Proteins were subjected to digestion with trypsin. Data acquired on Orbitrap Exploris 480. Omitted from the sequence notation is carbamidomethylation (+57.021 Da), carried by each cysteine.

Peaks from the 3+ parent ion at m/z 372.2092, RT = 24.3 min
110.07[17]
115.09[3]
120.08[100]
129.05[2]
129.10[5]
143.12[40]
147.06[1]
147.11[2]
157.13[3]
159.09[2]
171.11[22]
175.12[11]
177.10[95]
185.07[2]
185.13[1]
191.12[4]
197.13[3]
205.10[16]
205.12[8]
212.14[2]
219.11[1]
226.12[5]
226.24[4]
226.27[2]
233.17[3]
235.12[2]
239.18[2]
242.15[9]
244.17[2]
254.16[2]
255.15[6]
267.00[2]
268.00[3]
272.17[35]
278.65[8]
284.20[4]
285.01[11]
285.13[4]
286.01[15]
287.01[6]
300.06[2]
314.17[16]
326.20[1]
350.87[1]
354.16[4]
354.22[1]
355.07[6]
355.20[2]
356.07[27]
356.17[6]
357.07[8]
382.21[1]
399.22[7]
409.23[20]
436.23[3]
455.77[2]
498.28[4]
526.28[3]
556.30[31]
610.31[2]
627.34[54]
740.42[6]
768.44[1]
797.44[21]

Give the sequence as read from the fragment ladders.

At charge 3+, a precursor m/z of 372.2092 gives a neutral mass of 1113.606 Da.

y ladder as read from the C-terminus, with water plus a proton (19.018) as the base:
y1 175.12: +156.10 = R
y2 272.17: +97.05 = P
y3 409.23: +137.06 = H
y4 556.30: +147.07 = F
y5 627.34: +71.04 = A
y6 740.42: +113.08 = L/I
y7 797.44: +57.02 = G
Subtract the last y ion from the whole peptide (MH+): 317.17 = a gap, not read here

Partial sequence: (317.17 Da)GLAFHPR. I and L are not distinguished.

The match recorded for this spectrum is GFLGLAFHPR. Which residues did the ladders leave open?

The gap of 317.17 is GFL, calculated 317.174.
The peptide's calculated mass is 1113.608 Da.

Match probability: 99%
Peaks accounted for:
| m/z | ion |
|---|---|
| 175.12 | y1 |
| 272.17 | y2 |
| 409.23 | y3 |
| 205.12 | y3²⁺ |
| 556.30 | y4 |
| 278.65 | y4²⁺ |
| 627.34 | y5 |
| 314.17 | y5²⁺ |
| 740.42 | y6 |
| 797.44 | y7 |
| 399.22 | y7²⁺ |
| 455.77 | y8²⁺ |
| 205.10 | b2 |
| 254.16 | y2-H2O |
| 255.15 | y2-NH3 |
| 610.31 | y5-NH3 |
| 177.10 | a2 |
| 143.12 | int. LG-CO |
| 157.13 | int. LA-CO |
| 171.11 | int. LG |
| 185.13 | int. LA |
| 191.12 | int. AF-CO |
| 219.11 | int. AF |
| 235.12 | int. HP |
| 242.15 | int. GLA |
| 284.20 | int. LGL |
| 285.13 | int. FH |
| 110.07 | imm. H |
| 120.08 | imm. F |